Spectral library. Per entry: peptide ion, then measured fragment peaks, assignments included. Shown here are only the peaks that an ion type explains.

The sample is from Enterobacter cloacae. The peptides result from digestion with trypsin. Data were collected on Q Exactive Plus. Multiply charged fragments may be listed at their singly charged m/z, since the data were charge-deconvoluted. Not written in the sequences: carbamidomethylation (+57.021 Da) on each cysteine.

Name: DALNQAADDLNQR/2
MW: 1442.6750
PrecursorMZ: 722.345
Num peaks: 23
159.077 9 a2
175.119 20 y1
187.072 26 b2
228.134 13 LN internal
243.109 16 NQ internal
300.156 19 b3
303.179 5 y2
414.197 9 b4
417.220 15 y3
506.742 5 y9-H2O++
525.231 4 b5-NH3
530.304 24 y4
542.259 7 b5
596.271 7 b6-NH3
620.314 5 y11-H2O++
645.333 30 y5
760.358 38 y6
831.395 89 y7
902.432 100 y8
1013.470 23 y9-NH3
1030.492 29 y9
1127.512 6 y10-NH3
1144.534 34 y10
Chance of being right: 99%

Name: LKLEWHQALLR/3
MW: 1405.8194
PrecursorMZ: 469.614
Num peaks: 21
102.056 11 Imm-E
110.072 31 Imm-H
159.092 28 Imm-W
175.119 33 y1
215.140 13 LE-CO internal
242.187 12 b2
243.135 12 LE internal
288.203 8 y2
324.146 10 WH internal
401.289 13 y3
472.326 42 y4
600.384 74 y5
737.443 100 y6
906.498 28 y7-NH3
923.524 89 y7
1034.558 29 y8-H2O
1052.560 28 y8
1148.625 10 y9-NH3
1165.649 100 y9
1276.716 18 y10-NH3
1293.746 48 y10
Chance of being right: 99%

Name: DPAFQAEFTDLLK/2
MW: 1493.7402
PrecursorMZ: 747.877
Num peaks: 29
120.081 32 Imm-F
129.103 10 y1-H2O
130.087 5 y1-NH3
141.103 4 PA-CO internal
147.113 11 y1
169.098 9 PA internal
185.092 24 a2
213.087 44 b2
256.129 5 a3
260.198 9 y2
266.114 16 b3-H2O
276.135 7 FQ internal
284.125 100 b3
373.282 8 y3
403.198 12 a4
431.194 21 b4
488.310 8 y4
559.248 12 b5
589.360 12 y5
630.291 8 b6
736.426 17 y6
865.469 22 y7
936.505 60 y8
1046.555 11 y9-H2O
1047.540 32 y9-NH3
1064.563 40 y9
1211.633 43 y10
1282.670 17 y11
1379.725 5 y12
Chance of being right: 99%